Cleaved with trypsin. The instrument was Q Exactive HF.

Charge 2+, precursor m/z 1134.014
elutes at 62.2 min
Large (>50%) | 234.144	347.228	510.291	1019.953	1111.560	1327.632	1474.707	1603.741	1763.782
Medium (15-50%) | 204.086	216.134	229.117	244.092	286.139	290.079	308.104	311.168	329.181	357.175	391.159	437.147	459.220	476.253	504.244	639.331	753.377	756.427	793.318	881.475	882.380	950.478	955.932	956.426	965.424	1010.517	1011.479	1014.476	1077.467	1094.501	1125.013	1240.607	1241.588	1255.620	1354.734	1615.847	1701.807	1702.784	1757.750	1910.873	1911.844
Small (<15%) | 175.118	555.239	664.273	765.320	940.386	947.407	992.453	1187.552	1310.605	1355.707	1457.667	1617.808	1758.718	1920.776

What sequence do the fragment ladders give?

From precursor m/z 1134.014 and charge 2+, the neutral mass comes to 2266.013 Da.

The y series goes from the C-terminus, and its starting value is water plus a proton (19.018):
y2 234.144: +215.126 = possibly K + S (order not shown)
y3 347.228: +113.084 = L/I
y4 510.291: +163.063 = Y
y5 639.331: +129.040 = E
y6 753.377: +114.046 = N
y7 881.475: +128.098 = K
y8 1010.517: +129.042 = E
y9 1111.560: +101.043 = T
y10 1240.607: +129.047 = E
y11 1327.632: +87.025 = S
y12 1474.707: +147.075 = F
y13 1603.741: +129.034 = E
y14 1763.782: +160.041 = C(+57.02)
The gap from the last y ion to the whole peptide (MH+) is 503.24, which corresponds to a gap, not read here

b ladder, read from the N-terminal end, beginning with a proton (1.007):
b2 229.117: +228.110 = possibly D + L/I, or E + V, or M + P (order not shown)
b3 286.139: +57.022 = G
b4 357.175: +71.036 = A
b5 504.244: +147.069 = F
b6 664.273: +160.029 = C(+57.02)
b7 793.318: +129.045 = E
b8 940.386: +147.068 = F
b? 1757.750: +817.364 = a gap, not read here

So far the sequence reads [gap 228.110]GAFC[Carbamidomethyl]EFSETEKNEYL[gap 215.126], with masses in place of the unread parts. I and L are not distinguished.

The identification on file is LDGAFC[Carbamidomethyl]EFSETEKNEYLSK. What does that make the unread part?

228.110 = LD (calculated 228.111)
215.126 = SK (calculated 215.127)
Calculated mass 2266.010 Da; observed 2266.013 Da.

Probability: 0.99
Ions assigned: {"y(11)": 1327.632, "y(2)": 234.144, "y(12)": 1474.707, "y(17)^2": 1019.953, "y(14)": 1763.782, "y(13)": 1603.741, "y(9)": 1111.560, "y(4)": 510.291, "y(3)": 347.228, "y(15)^2 isotope": 956.426, "y(6)": 753.377, "b(3)": 286.139, "y(7)": 881.475, "b(4)": 357.175, "y(10)": 1240.607, "parent-H2O^2": 1125.013, "y(14)^2": 882.380, "NE internal": 244.092, "y(15)^2": 955.932, "FC[Carbamidomethyl]E internal": 437.147, "y(8)": 1010.517, "DGAF internal": 391.159, "a(4)": 329.181, "y(18)^2": 1077.467, "b(7)": 793.318, "a(5)": 476.253, "C[Carbamidomethyl]E internal": 290.079, "b(15)": 1757.750, "y(5)": 639.331, "b(5)": 504.244, "FC[Carbamidomethyl] internal": 308.104, "y(2)-H2O": 216.134, "b(2)": 229.117, "b(16)": 1920.776, "a(7)": 765.320, "b(8)": 940.386, "y(15)-NH3^2": 947.407, "y(11)-NH3": 1310.605, "b(6)": 664.273, "y(12)-NH3": 1457.667}